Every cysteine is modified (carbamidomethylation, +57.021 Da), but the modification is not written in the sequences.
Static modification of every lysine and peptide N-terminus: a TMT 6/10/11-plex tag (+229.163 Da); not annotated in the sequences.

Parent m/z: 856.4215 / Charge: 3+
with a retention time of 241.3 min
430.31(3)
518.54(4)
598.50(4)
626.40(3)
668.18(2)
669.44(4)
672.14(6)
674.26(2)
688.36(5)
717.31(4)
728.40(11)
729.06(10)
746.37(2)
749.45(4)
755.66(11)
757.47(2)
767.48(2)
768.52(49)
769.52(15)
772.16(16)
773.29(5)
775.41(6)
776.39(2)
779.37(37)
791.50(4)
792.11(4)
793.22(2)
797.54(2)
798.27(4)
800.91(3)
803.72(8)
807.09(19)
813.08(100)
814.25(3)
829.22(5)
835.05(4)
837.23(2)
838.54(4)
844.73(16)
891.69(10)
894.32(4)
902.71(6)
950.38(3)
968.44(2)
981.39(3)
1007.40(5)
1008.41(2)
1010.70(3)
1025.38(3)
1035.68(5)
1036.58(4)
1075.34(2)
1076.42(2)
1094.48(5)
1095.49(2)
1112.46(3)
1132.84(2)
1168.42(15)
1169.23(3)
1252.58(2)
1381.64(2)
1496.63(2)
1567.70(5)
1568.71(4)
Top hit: TVPAAVPGICFLSGGM[Oxidation]SEEDATL
Estimated confidence: strong
Competing matches: none found
Elemental formula: C108[13C]4H180N25[15N]O38S2
Calculated mass: 2566.2498 Da
Precursor mass error: -2.8 ppm
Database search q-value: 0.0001
Protein match: Fructose-bisphosphate aldolase (Aldob, F7FHU2)
Protein's organism: Rattus norvegicus
Precursor neutral mass: 2566.243 Da
Peptide ends: one end was not made by the enzyme
Residues the ladder does not order: T1-V2, P3-A4, P7-I9, C10-F11, S17-E18, D20-A21, T22-L23
Assigned peaks: 968.44: y9, 1025.38: y10 +G, 1112.46: y11 +S, 430.31: b2 +TV, 598.50: b4 +PA, 669.44: b5 +A, 768.52: b6 +V, 1035.68: b9 +PGI, 672.14: b11^2 +CF, 728.40: b12^2 +L, 772.16: b13^2 +S, 829.22: b15^2 +GG, 902.71: b16^2 +M[Oxidation], 1010.70: b18^2 +SE, 1075.34: b19^2 +E, 1168.42: b21^2 +DA, 950.38: y9-H2O, 1007.40: y10-H2O, 1094.48: y11-H2O, 891.69: y17-H2O^2, 791.50: b14-H2O^2, 769.52: b6+i, 1008.41: y10-H2O+i, 1036.58: b9+i, 1095.49: y11-H2O+i

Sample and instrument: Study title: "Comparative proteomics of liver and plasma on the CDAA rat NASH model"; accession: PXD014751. The origin of the sample is Rattus norvegicus. Conditions of this sample: strain: Han Wistar (RjHan:WI); time: 12 weeks on diet; diet: CDAA and CSAA animals mixed in one TMT plex. Protein digestion was performed with trypsin. Tandem mass spectra were obtained on Orbitrap Fusion Lumos by means of CID fragmentation. Fragment m/z values are accurate only to about 0.5.